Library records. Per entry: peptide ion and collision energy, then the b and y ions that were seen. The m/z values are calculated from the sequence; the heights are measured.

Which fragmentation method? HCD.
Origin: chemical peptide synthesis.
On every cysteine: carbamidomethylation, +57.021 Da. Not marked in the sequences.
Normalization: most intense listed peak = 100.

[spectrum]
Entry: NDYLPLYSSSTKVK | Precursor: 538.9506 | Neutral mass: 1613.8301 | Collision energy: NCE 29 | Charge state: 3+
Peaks
147.113 → 7 y1
230.077 → 16 b2
246.181 → 2 y2
325.198 → 1 y6^2
368.714 → 4 y7^2
374.276 → 1 y3
393.140 → 21 b3
450.245 → 4 y8^2
475.324 → 3 y4
506.225 → 7 b4
506.787 → 4 y9^2
555.314 → 100 y10^2
562.356 → 6 y5
603.277 → 4 b5
611.856 → 18 y11^2
649.388 → 13 y6
693.387 → 3 y12^2
716.361 → 3 b6
736.420 → 30 y7
750.901 → 2 y13^2
899.483 → 35 y8
1012.567 → 9 y9
1109.620 → 16 y10

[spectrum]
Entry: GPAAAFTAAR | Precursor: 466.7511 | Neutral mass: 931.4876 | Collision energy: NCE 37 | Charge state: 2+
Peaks
155.081 → 100 b2
175.119 → 34 y1
226.119 → 69 b3
246.156 → 6 y2
297.156 → 19 b4
317.193 → 8 y3
368.193 → 5 b5
418.241 → 24 y4
438.240 → 1 y9^2
515.261 → 2 b6
565.309 → 52 y5
636.346 → 79 y6
707.383 → 71 y7
778.421 → 65 y8
875.473 → 1 y9

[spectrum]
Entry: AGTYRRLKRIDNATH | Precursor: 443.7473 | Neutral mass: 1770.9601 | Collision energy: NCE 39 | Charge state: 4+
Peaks
129.066 → 4 b2
156.077 → 100 y1
230.114 → 1 b3
257.124 → 10 y2
328.162 → 2 y3
353.193 → 4 b6^2
368.225 → 4 b9^3
405.919 → 2 b10^3
442.204 → 3 y4
444.262 → 50 b11^3
473.783 → 3 b8^2
482.276 → 20 b12^3
505.955 → 4 b13^3
534.301 → 5 y9^2
539.638 → 2 b14^3
549.278 → 1 b5
551.833 → 2 b9^2
557.231 → 1 y5
608.375 → 1 b10^2
665.889 → 3 b11^2
705.379 → 2 b6
722.910 → 5 b12^2
758.429 → 1 b13^2

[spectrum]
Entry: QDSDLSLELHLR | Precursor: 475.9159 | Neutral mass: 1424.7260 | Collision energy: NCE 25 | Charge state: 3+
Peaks
175.119 → 12 y1
213.135 → 2 y3^2
244.093 → 4 b2
269.677 → 15 y4^2
288.203 → 11 y2
334.198 → 12 y5^2
390.740 → 34 y6^2
425.262 → 38 y3
434.256 → 100 y7^2
490.798 → 59 y8^2
538.346 → 36 y4
548.311 → 27 y9^2
591.828 → 40 y10^2
649.341 → 20 y11^2
667.389 → 48 y5
780.473 → 17 y6
867.505 → 18 y7

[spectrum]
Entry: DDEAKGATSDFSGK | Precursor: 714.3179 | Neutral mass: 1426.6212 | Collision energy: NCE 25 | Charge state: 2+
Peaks
147.113 → 4 y1
204.134 → 14 y2
231.061 → 11 b2
291.166 → 15 y3
360.104 → 28 b3
431.141 → 38 b4
438.235 → 40 y4
499.251 → 23 y10^2
534.770 → 41 y11^2
553.262 → 3 y5
559.236 → 8 b5
599.291 → 42 y12^2
616.257 → 6 b6
640.294 → 5 y6
656.804 → 42 y13^2
687.294 → 15 b7
741.341 → 18 y7
788.342 → 3 b8
812.378 → 11 y8
869.400 → 100 y9
990.401 → 26 b10
997.495 → 21 y10
1068.532 → 8 y11
1224.501 → 4 b12
1281.523 → 3 b13

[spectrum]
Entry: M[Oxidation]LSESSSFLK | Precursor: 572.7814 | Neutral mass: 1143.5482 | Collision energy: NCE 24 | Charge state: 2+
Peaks
147.113 → 8 y1
260.197 → 5 y2
261.127 → 43 b2
348.159 → 7 b3
407.265 → 2 y3
442.722 → 1 y8^2
477.201 → 2 b4
494.297 → 4 y4
581.329 → 8 y5
668.361 → 19 y6
797.404 → 22 y7
884.436 → 100 y8
997.520 → 8 y9

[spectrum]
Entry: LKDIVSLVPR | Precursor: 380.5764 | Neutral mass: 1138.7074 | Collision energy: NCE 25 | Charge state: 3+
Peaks
136.589 → 3 y2^2
175.119 → 13 y1
186.124 → 4 y3^2
242.186 → 5 b2
242.666 → 1 y4^2
272.172 → 90 y2
285.186 → 1 b5^2
286.182 → 6 y5^2
328.703 → 4 b6^2
357.213 → 10 b3
371.240 → 75 y3
470.297 → 22 b4
484.324 → 34 y4
513.819 → 3 y9^2
569.366 → 8 b5
571.356 → 100 y5
656.398 → 16 b6
670.425 → 5 y6
769.482 → 21 b7

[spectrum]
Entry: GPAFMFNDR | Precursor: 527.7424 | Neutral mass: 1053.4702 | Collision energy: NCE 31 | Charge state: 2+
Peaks
155.081 → 56 b2
175.119 → 38 y1
226.119 → 53 b3
373.187 → 16 b4
404.189 → 11 y3
499.232 → 7 y8^2
551.257 → 63 y4
682.298 → 100 y5
829.366 → 86 y6
900.403 → 69 y7

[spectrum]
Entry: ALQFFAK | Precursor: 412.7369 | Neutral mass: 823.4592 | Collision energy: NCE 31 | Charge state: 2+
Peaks
147.113 → 65 y1
185.128 → 57 b2
218.150 → 100 y2
313.187 → 9 b3
320.676 → 2 y5^2
365.218 → 95 y3
377.218 → 5 y6^2
460.255 → 2 b4
512.287 → 91 y4
607.324 → 1 b5
640.345 → 87 y5
753.429 → 13 y6

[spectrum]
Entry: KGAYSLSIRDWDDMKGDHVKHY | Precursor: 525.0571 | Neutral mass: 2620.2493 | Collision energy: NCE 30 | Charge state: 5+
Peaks
182.081 → 100 y1
186.124 → 6 b2
257.161 → 3 b3
273.655 → 5 y4^2
319.140 → 37 y2
328.507 → 2 y8^3
342.185 → 21 y5^2
372.187 → 45 y9^3
410.529 → 8 y10^3
410.732 → 8 b8^2
420.224 → 11 b4
428.209 → 16 y7^2
447.235 → 10 y3
488.782 → 2 b9^2
492.257 → 29 y8^2
507.256 → 25 b5
546.296 → 12 b10^2
546.303 → 12 y4
557.777 → 16 y9^2
601.274 → 4 y14^3
615.290 → 16 y10^2
620.340 → 4 b6
638.969 → 5 y15^3
646.972 → 5 b17^3
667.979 → 25 y16^3
672.804 → 4 y11^2
683.362 → 8 y5
692.658 → 5 b18^3
696.849 → 19 b12^2
705.674 → 11 y17^3
734.685 → 31 y18^3
754.362 → 43 b13^2
789.039 → 8 y19^3
855.411 → 6 y7

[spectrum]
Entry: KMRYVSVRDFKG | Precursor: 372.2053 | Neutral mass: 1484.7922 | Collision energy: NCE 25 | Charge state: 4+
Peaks
204.134 → 2 y2
351.203 → 7 y3
379.206 → 6 b9^3
404.719 → 9 y7^2
409.560 → 6 y10^3
428.229 → 10 b10^3
453.240 → 100 y11^3
470.927 → 2 b11^3
535.785 → 1 y9^2
641.840 → 3 b10^2

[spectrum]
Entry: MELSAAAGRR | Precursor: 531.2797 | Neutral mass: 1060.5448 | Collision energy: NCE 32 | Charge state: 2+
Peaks
175.119 → 53 y1
261.090 → 87 b2
265.662 → 3 y5^2
301.180 → 5 y6^2
344.696 → 10 y7^2
388.242 → 5 y3
401.238 → 100 y8^2
459.279 → 12 y4
461.206 → 5 b4
465.759 → 22 y9^2
530.316 → 19 y5
601.353 → 13 y6
603.281 → 2 b6
688.385 → 35 y7
801.469 → 14 y8
887.440 → 19 b9
930.512 → 4 y9

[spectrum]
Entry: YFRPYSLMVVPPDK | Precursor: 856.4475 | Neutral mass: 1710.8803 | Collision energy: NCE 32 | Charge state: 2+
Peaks
147.113 → 8 y1
359.193 → 19 y3
456.245 → 100 y4
464.240 → 4 b7^2
467.240 → 5 b3
529.760 → 5 b8^2
555.314 → 4 y5
579.294 → 4 b9^2
927.472 → 10 b7
1058.513 → 13 b8
1157.581 → 23 b9
1256.650 → 61 b10

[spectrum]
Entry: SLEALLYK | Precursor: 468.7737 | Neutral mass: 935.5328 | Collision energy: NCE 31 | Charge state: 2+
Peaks
147.113 → 57 y1
201.123 → 65 b2
310.176 → 42 y2
423.260 → 20 y3
425.258 → 6 y7^2
536.344 → 8 y4
607.381 → 34 y5
736.424 → 100 y6